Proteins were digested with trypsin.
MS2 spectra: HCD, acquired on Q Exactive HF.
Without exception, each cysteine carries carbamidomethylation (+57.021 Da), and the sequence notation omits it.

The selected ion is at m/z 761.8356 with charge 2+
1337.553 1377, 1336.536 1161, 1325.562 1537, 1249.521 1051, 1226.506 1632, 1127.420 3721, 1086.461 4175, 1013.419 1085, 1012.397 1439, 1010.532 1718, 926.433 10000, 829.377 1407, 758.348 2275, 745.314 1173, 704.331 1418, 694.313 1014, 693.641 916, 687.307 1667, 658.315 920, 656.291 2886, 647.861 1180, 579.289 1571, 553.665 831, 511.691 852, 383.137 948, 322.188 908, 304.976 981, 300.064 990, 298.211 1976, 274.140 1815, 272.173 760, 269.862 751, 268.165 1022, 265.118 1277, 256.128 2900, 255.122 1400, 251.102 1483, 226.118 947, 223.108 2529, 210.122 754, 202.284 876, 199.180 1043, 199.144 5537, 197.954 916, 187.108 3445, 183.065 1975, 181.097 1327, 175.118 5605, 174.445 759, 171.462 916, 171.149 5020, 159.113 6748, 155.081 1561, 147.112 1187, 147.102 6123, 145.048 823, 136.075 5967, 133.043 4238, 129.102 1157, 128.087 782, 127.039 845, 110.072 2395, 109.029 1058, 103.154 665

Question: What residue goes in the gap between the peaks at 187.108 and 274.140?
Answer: That is a gap of 87.032, so it matches serine (S) (residue mass 87.032).

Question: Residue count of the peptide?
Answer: Number of residues: 13.

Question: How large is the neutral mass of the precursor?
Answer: 1521.657 Da = 2 × (m/z − 1.00728).

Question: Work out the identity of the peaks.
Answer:
175.118 → y1 +R
687.307 → y5
758.348 → y6 +A
829.377 → y7 +A
926.433 → y8 +P
1086.461 → y9 +C
1249.521 → y10 +Y
1336.536 → y11 +S
187.108 → b2 +SV
274.140 → b3 +S
256.128 → b3-H2O
159.113 → a2
133.043 → imm(C(cam))
136.075 → imm(Y)

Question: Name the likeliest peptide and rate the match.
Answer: SVSYCPAAYYADR, 0.99
Probable co-eluting peptide: VVVVDSCADAGEFR, 2+, precursor 762.36. Ions: b2 199.144, b3 298.211, y2 322.188, y5 579.289, y6 694.313, y11 1226.506